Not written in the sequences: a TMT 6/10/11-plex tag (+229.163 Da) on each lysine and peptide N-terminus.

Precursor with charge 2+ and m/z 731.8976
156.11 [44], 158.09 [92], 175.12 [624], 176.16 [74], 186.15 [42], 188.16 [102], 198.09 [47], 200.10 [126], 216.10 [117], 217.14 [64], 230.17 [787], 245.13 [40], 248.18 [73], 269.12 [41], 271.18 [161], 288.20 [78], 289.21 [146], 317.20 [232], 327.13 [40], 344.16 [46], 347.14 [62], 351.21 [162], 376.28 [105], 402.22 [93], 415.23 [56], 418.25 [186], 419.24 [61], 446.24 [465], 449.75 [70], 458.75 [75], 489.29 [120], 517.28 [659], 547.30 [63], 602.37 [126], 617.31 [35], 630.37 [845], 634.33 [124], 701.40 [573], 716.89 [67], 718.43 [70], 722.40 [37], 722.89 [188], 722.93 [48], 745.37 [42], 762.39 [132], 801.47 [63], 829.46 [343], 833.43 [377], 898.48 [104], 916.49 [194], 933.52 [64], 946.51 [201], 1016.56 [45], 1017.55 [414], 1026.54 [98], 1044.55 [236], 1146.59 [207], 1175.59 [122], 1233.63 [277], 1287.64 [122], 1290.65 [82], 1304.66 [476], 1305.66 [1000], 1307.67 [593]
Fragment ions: 158.09 (y1-NH3), 175.12 (y1), 198.09 (internal-QS-H2O), 200.10 (internal-AQ), 216.10 (internal-QS), 217.14 (internal-ML-CO), 230.17 (cleaved tag), 245.13 (internal-ML), 271.18 (y2-NH3), 288.20 (y2), 289.21 (a1), 317.20 (b1), 344.16 (internal-QSQ), 347.14 (internal-SQM), 402.22 (y3-NH3), 418.25 (a2), 419.24 (y3), 446.24 (b2), 489.29 (a3), 517.28 (b3), 547.30 (y4), 602.37 (a4), 617.31 (y5-NH3), 630.37 (b4), 634.33 (y5), 701.40 (b5), 722.89 (precursor-H2O^2), 745.37 (y6-NH3), 762.39 (y6), 801.47 (a6), 829.46 (b6), 833.43 (y7), 898.48 (b7-H2O), 916.49 (b7), 946.51 (y8), 1016.56 (a8), 1017.55 (y9), 1026.54 (b8-H2O), 1044.55 (b8), 1146.59 (y10), 1175.59 (b9)
Rank 1: SEAIAQSQMLR
Certainty: 0.99
Mods: only the fixed ones
Molecular formula: C58[13C]4H108N17[15N]O20S
Precursor error: -0.4 ppm
Bond coverage: 10 of 10
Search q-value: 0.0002
Organism: Drosophila melanogaster
Observed mass: 1461.781 Da

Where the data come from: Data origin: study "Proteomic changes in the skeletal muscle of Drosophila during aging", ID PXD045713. The analysed material came from Drosophila melanogaster. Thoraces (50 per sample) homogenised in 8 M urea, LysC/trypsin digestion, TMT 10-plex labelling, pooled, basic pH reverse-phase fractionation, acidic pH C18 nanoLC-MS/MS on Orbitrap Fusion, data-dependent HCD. Sample conditions: run type: fraction series; strain: w1118; material: thorax (skeletal muscle), male; mixed conditions: age 1 week and 8 weeks; fraction: 15. The protease used was trypsin. MS instrument: Orbitrap Fusion | fragmentation: HCD.